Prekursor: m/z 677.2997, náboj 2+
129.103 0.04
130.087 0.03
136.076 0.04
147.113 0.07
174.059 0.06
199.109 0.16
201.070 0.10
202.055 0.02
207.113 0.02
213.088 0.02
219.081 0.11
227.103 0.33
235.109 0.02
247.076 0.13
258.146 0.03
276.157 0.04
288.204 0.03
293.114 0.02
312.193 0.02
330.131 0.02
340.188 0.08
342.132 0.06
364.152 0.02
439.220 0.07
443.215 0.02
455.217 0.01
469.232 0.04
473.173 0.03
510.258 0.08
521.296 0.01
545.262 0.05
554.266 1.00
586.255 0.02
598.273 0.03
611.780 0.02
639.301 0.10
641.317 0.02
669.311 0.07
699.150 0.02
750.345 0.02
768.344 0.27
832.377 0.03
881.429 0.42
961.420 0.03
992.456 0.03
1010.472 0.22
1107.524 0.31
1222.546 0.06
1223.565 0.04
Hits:
* MDPEIEEAYEK (secure, 99%)
Monoisotopic mass: 1352.5806 Da
Backbone bonds with an ion: 10 of 10
Source protein: Polyadenylate-binding protein-interacting protein 1 (PAIP1, Q9H074)
Measured neutral mass: 1352.585 Da
Order not shown by the fragments: none
Peak identities:
- y1-H2O, 129.103
- y1-NH3, 130.087
- imm Y, 136.076
- y1, 147.113
- internal-PE-CO, 199.109
- internal-AY-CO, 207.113
- internal-DP, 213.088
- a2, 219.081
- internal-PE, 227.103
- internal-AY, 235.109
- b2, 247.076
- y2-H2O, 258.146
- y2, 276.157
- internal-YE, 293.114
- internal-EEA, 330.131
- internal-PEI, 340.188
- internal-DPE, 342.132
- internal-EAY, 364.152
- y3, 439.220
- internal-IEEA, 443.215
- internal-DPEI, 455.217
- internal-PEIE, 469.232
- b4, 473.173
- y4, 510.258
- y9-H2O^2, 545.262
- y9^2, 554.266
- b5, 586.255
- internal-PEIEE, 598.273
- y10^2, 611.780
- y5, 639.301
- internal-PEIEEA, 669.311
- y6, 768.344
- y7, 881.429
- y8-H2O, 992.456
- y8, 1010.472
- y9, 1107.524
- y10, 1222.546

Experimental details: Material from Homo sapiens was analysed. Method used for fragmentation: HCD.